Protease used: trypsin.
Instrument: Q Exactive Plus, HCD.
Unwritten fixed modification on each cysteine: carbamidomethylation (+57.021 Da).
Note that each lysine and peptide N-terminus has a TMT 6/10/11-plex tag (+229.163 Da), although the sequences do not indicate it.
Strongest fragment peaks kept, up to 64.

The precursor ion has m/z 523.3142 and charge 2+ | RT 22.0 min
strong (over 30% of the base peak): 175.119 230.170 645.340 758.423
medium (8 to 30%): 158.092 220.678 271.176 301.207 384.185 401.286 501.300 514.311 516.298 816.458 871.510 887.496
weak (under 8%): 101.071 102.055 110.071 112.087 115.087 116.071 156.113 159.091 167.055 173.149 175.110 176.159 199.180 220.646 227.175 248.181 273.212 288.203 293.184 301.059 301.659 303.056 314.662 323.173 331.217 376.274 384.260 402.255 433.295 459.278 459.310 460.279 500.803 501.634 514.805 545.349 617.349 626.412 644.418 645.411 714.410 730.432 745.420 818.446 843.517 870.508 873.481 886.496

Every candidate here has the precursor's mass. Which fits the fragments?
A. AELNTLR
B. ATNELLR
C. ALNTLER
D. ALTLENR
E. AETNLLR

Option B, ATNELLR. b and y ions with a match: 6 for A, 10 for B, 4 for C, 4 for D and 8 for E.

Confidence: secure
Marked peaks:
| m/z | ion |
|---|---|
| 102.06 | immonium E |
| 112.09 | immonium R-NH3 |
| 158.09 | y1-NH3 |
| 175.12 | y1 |
| 199.18 | int. LL-CO |
| 227.18 | int. LL |
| 230.17 | tag ion |
| 271.18 | y2-NH3 |
| 273.21 | a1 |
| 288.20 | y2 |
| 301.21 | b1 |
| 384.26 | y3-NH3 |
| 401.29 | y3 |
| 402.26 | b2 |
| 514.31 | p-H2O 2+ |
| 514.81 | p-NH3 2+ |
| 516.30 | b3 |
| 617.35 | a4 |
| 645.34 | b4 |
| 730.43 | a5 |
| 745.42 | y6 |
| 758.42 | b5 |
| 843.52 | a6 |
| 871.51 | b6 |